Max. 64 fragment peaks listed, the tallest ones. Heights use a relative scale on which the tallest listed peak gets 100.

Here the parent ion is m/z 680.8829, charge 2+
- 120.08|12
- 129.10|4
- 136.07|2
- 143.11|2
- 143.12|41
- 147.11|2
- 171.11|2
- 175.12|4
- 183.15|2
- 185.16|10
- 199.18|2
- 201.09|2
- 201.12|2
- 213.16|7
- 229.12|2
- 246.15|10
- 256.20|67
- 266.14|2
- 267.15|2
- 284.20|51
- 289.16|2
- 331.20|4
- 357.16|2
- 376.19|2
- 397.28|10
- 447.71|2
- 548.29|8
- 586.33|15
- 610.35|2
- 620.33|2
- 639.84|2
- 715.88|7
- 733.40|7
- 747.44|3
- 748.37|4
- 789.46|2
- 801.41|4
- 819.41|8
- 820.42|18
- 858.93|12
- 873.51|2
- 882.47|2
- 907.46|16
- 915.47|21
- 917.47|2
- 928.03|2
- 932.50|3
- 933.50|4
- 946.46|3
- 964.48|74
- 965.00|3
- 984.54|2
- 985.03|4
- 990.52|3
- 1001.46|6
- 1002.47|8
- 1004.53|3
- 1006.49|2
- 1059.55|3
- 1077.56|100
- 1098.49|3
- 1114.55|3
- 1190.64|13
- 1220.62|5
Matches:
1) (+57.02)-ILIGSSFPLSGGR 0.75
2) something unlisted 0.25
Observed mass: 1359.751 Da
Peak identities:
120.08,immonium F
143.12,a1
171.11,b1
175.12,y1
201.12,internal LS
256.20,a2
284.20,b2
289.16,y3
376.19,y4
397.28,b3
586.33,y6
610.35,b6-H2O
733.40,y7
820.42,y8
907.46,y9
946.46,y10-H2O
964.48,y10
1059.55,y11-H2O
1077.56,y11
1190.64,y12

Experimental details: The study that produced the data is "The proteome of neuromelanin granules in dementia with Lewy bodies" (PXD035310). Source species: Homo sapiens. Exploratory study of the proteome of neuromelanin granules and the surrounding substantia nigra tissue, isolated by laser microdissection from post-mortem brains of dementia with Lewy bodies cases and healthy controls. Global label-free data-dependent proteomics was validated by targeted parallel reaction monitoring. The proteins had been digested by trypsin. The instrument was Orbitrap Fusion Lumos, and the fragmentation method was HCD.